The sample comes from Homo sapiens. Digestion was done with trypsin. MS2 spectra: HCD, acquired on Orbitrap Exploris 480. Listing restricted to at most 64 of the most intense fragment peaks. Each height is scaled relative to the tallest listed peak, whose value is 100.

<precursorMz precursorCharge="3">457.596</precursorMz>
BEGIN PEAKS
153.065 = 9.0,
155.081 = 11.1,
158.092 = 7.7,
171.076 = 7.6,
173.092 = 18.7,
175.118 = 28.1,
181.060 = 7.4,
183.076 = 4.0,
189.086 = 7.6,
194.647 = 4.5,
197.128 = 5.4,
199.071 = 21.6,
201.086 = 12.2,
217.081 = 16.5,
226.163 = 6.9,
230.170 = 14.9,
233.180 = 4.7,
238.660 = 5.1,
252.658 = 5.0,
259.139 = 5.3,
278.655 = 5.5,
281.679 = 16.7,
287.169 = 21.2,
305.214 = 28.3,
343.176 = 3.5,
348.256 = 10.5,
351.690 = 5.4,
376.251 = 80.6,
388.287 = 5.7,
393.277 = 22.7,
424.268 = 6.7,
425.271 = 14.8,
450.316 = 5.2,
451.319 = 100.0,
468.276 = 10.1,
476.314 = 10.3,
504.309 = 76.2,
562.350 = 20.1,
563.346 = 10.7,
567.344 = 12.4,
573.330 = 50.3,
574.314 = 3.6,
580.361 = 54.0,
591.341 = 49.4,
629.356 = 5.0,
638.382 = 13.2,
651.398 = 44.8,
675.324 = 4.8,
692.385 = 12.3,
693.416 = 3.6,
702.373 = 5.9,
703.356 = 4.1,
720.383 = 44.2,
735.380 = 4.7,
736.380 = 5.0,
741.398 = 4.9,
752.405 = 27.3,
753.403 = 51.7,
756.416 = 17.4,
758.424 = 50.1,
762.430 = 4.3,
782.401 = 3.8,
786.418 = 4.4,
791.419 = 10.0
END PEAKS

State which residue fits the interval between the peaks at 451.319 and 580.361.
With a residue mass of 129.043, glutamate (E) matches the gap of 129.042.

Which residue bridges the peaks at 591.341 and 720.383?
The peaks are 129.042 apart, matching glutamate (E) with residue mass 129.043.

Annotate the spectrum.
  173.09 internal-EA-CO
  183.08 internal-EA-H2O
  189.09 internal-SE-CO
  199.07 internal-SE-H2O
  201.09 internal-EA
  217.08 internal-SE
  226.16 y1^2+
  281.68 y2-H2O^2+
  305.21 whole tag
  348.26 a1
  376.25 b1
  451.32 y1
  476.31 a2
  504.31 b2
  562.35 y2-H2O
  563.35 a3
  573.33 b3-H2O
  574.31 b3-NH3
  580.36 y2
  591.34 b3
  651.40 y3
  692.39 a4
  702.37 b4-H2O
  703.36 b4-NH3
  720.38 b4
  762.43 y4-H2O
  791.42 b5

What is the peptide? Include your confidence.
[TMTpro]-AQSEAEK[TMTpro]
Conf.: confident, 99%
Close rivals: none close

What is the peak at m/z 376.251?
It is b1 at m/z 376.251: the first residue (A), charge 1+.

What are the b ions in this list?
b1, b2, b3, b4 and b5.